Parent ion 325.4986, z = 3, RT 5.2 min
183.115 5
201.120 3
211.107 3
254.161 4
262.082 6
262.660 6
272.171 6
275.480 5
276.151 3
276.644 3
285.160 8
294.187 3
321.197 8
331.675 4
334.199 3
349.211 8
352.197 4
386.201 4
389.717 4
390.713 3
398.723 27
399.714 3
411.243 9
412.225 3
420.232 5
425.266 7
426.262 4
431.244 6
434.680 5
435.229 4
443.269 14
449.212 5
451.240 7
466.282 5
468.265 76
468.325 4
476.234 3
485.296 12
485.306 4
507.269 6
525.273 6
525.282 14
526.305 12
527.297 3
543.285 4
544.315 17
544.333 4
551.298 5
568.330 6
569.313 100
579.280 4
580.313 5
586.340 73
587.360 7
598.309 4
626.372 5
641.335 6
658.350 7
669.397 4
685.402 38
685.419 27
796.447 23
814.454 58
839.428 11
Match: C[Carbamidomethyl]EVTGRPR
Confidence in the match: 95%
Modified residues: carbamidomethylation on C1 | Monoisotopic mass: 973.4763 Da | Error: -2.4 ppm | Share of listed intensity explained: 59% | Bond coverage: 5 of 7 | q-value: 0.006 | Protein match: Small ribosomal subunit protein uS14 (rpsN, Q9A8U0) | Species: Caulobacter vibrioides
Fragment assignments: 569.313 y5-NH3, 468.265 y4-NH3, 586.340 y5, 814.454 y7, 398.723 y7-H2O 2+, 685.419 y6, 796.447 y7-H2O, 485.296 y4, 411.243 y3-NH3, 285.160 y5-NH3 2+, 272.171 y2, 262.082 a2, 568.330 y5-H2O, 254.161 y2-H2O, 334.199 y6-H2O 2+

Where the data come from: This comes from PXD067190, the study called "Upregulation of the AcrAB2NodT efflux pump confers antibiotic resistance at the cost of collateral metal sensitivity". Derived from Caulobacter vibrioides. Enzymatic digestion was performed using trypsin. Measured on timsTOF Pro.